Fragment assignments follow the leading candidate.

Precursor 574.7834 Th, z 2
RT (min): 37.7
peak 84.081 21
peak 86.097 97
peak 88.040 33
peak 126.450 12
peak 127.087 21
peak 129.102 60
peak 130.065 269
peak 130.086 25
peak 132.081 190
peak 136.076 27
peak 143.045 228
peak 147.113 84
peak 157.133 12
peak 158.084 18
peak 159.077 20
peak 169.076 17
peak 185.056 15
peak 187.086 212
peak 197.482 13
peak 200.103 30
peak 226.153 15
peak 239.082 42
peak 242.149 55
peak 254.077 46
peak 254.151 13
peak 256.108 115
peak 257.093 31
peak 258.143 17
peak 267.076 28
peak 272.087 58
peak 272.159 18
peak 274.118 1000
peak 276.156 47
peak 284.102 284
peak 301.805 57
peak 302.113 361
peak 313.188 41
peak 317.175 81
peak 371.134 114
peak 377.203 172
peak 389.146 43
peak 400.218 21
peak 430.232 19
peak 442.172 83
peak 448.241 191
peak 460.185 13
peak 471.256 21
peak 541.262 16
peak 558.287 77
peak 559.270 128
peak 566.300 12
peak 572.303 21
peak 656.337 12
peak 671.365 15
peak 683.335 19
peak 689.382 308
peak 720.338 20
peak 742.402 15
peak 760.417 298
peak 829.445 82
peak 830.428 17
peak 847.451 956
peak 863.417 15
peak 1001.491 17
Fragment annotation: 147.113 -> y1 | 276.156 -> y2 | 377.203 -> y3 | 448.241 -> y4 | 689.382 -> y6 | 760.417 -> y7 | 847.451 -> y8 | 302.113 -> b2 | 389.146 -> b3 | 460.185 -> b4 | 129.102 -> y1-H2O | 130.086 -> y1-NH3 | 258.143 -> y2-H2O | 430.232 -> y4-H2O | 558.287 -> y5-H2O | 559.270 -> y5-NH3 | 742.402 -> y7-H2O | 829.445 -> y8-H2O | 830.428 -> y8-NH3 | 284.102 -> b2-H2O | 371.134 -> b3-H2O | 442.172 -> b4-H2O | 88.040 -> a1 | 274.118 -> a2 | 159.077 -> SA internal | 200.103 -> QA internal | 242.149 -> IQ internal | 254.151 -> SAI-H2O internal | 272.159 -> SAI internal | 313.188 -> AIQ internal | 400.218 -> SAIQ internal | 84.081 -> K-NH3 immonium | 86.097 -> L/I immonium
Proposed peptides:
1. DWSAIQATEK	99%
Modified residues: none
Chemical formula: C50H77N13O18
Precursor mass error: +1.1 ppm
Intensity explained: 74%
Cleavages seen: 7 of 9
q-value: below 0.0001
Taxon: Sordaria macrospora
Observed mass: 1147.552 Da

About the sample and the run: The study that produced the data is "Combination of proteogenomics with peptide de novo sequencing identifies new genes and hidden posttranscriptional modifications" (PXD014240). The sample was prepared from Sordaria macrospora. Sample conditions: strain: R19027 (wild type); genotype: wild type; genome: PRJNA391581; material: mycelium; time: 7 days; medium: BMM liquid medium; method: trypsin digestion, pH 8. The peptides come from proteins digested with trypsin.